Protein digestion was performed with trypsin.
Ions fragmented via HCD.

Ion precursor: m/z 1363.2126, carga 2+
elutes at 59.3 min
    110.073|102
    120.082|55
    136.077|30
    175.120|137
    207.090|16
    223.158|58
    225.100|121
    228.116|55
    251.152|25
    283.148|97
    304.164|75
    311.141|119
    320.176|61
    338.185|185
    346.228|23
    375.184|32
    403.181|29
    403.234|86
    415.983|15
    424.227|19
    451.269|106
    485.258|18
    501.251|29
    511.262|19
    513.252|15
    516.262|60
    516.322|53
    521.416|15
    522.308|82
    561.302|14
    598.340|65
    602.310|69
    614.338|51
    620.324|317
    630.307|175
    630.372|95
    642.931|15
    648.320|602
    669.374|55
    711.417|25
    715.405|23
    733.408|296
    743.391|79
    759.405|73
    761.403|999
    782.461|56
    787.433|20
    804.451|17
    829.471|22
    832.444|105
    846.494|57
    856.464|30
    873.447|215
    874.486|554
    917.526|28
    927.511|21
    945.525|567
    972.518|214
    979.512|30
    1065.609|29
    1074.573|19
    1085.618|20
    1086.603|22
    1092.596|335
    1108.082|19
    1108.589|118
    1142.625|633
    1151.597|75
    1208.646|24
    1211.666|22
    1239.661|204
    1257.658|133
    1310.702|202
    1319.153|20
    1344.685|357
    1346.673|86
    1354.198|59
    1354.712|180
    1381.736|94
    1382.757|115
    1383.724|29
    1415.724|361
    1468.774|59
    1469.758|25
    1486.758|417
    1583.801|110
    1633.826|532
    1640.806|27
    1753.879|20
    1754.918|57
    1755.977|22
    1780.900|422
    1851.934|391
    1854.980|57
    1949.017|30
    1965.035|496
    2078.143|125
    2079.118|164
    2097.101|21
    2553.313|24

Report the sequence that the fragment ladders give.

From precursor m/z 1363.2126 and charge 2+, the neutral mass comes to 2724.411 Da.

y ladder from the C-terminus, baseline water + proton = 19.018:
y1 175.120: +156.102 = R
y2 304.164: +129.044 = E
y3 403.234: +99.070 = V
y4 516.322: +113.088 = L/I
y6 759.405: +243.083 = maybe D + Q, or E + N, or G + W; order not shown
y7 873.447: +114.042 = N
y8 972.518: +99.071 = V
y10 1142.625: +170.107 = maybe A + V, or G + L/I; order not shown
y11 1257.658: +115.033 = D
y12 1344.685: +87.027 = S
y13 1415.724: +71.039 = A
y14 1486.758: +71.034 = A
y15 1633.826: +147.068 = F
y16 1780.900: +147.074 = F
y17 1851.934: +71.034 = A
y18 1965.035: +113.101 = L/I
Whole peptide (MH+) minus the last y ion: 760.38 = a gap that this step does not resolve

The b-ion series, read from the N-terminus, with a start of 1.007 (one proton):
b2 311.141: +310.134 = maybe F + Y; order not shown
b3 424.227: +113.086 = L/I
b4 511.262: +87.035 = S
b5 648.320: +137.058 = H
b6 761.403: +113.083 = L/I
b7 874.486: +113.083 = L/I
b8 945.525: +71.039 = A
b9 1092.596: +147.071 = F
b10 1239.661: +147.065 = F
b11 1310.702: +71.041 = A
b12 1381.736: +71.034 = A
b13 1468.774: +87.038 = S
b14 1583.801: +115.027 = D

What the steps support is [310.134]LSHLLAFFAASD[170.107]VN[243.083]LVER; they leave the rest open. Mass does not tell L from I, so L stands for either.

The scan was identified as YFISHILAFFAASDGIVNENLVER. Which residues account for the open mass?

YF weighs 310.132, for the gap of 310.134.
GI weighs 170.106, for the gap of 170.107.
EN weighs 243.086, for the gap of 243.083.
Its calculated mass is 2724.391 Da, and the precursor gives 2724.411.

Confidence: 0.99
Fragment ions: y1 (175.120), y2 (304.164), y3 (403.234), y4 (516.322), y6 (759.405), y7 (873.447), y8 (972.518), y10 (1142.625), y11 (1257.658), y12 (1344.685), y13 (1415.724), y14 (1486.758), y15 (1633.826), y16 (1780.900), y17 (1851.934), y18 (1965.035), y20^2 (1108.082), y21^2 (1151.597), b2 (311.141), b3 (424.227), b4 (511.262), b5 (648.320), b6 (761.403), b7 (874.486), b8 (945.525), b9 (1092.596), b10 (1239.661), b11 (1310.702), b12 (1381.736), b13 (1468.774), b14 (1583.801), b5-H2O (630.307), b6-H2O (743.391), b8-H2O (927.511), b18-H2O (1949.017), a2 (283.148), a5 (620.324), a6 (733.408), a7 (846.494), a8 (917.526), a10 (1211.666), precursor-H2O^2 (1354.198), precursor-NH3^2 (1354.712), internal SH-H2O (207.090), internal HI-CO (223.158), internal SH (225.100), internal HI (251.152), internal ISH-H2O (320.176), internal ISH (338.185), internal ISHI (451.269), internal FISH (485.258), immonium H (110.073), immonium F (120.082), immonium Y (136.077)